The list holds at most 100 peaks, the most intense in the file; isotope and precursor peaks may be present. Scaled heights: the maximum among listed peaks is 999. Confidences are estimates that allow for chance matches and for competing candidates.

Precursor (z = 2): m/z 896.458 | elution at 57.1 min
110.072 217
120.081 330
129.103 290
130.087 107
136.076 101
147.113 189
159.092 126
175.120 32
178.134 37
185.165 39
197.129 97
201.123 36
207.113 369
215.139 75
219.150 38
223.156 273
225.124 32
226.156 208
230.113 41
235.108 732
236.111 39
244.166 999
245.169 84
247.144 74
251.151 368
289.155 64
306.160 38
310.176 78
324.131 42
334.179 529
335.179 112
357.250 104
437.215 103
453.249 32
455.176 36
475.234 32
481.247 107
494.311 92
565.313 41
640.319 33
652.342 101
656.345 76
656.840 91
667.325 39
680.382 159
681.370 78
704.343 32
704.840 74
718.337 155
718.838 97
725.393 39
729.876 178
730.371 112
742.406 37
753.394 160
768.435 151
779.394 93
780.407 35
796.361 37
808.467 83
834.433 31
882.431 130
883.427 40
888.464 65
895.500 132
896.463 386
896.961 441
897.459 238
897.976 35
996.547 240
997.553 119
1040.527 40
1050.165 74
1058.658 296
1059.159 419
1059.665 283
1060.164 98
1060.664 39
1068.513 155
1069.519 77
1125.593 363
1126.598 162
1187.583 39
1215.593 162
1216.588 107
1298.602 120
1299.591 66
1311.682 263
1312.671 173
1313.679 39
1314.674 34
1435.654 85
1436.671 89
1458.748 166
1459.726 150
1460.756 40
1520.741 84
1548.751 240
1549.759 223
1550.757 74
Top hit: SFVFWETSKGEHLPK
Confidence: very strong
PTMs: none | Theoretical neutral mass: 1790.8992 Da | Protein match: Raftlin-2 (RFTN2, Q52LD8) | Organism: Homo sapiens | Residues the ladder does not order: S1-F2, T7-S8, G10-E11
What each peak is: 244.166 = y2, 235.108 = b2, 334.179 = b3, 896.961 = precursor(2+)+i, 896.463 = precursor(2+), 207.113 = a2, 251.151 = internal-HL, 1125.593 = y10, 120.081 = immonium F, 129.103 = y1-H2O, 223.156 = internal-HL-CO, 1311.682 = y11, 1548.751 = b13, 996.547 = y9, 897.459 = precursor(2+)+2i, 1549.759 = b13+i, 110.072 = immonium H, 226.156 = y2-H2O, 147.113 = y1, 729.876 = y12(2+), 1458.748 = y12, 1126.598 = y10+i, 680.382 = y6, 718.337 = b12(2+), 159.092 = immonium W, 1298.602 = b11, 997.553 = y9+i, 335.179 = b3+i, 130.087 = y1-NH3, 481.247 = b4, 357.250 = y3, 437.215 = internal-GEHL, 718.838 = b12(2+)+i, 779.394 = y13(2+), 494.311 = y4, 1435.654 = b12, 245.169 = y2+i, 808.467 = y7, 656.345 = y11(2+), 247.144 = internal-FV, 1550.757 = b13+2i, 324.131 = internal-GEH, 667.325 = b5, 236.111 = b2+i, 219.150 = internal-FV-CO, 796.361 = b6, 453.249 = a4

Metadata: Species: Homo sapiens. Fragmentation was done with HCD.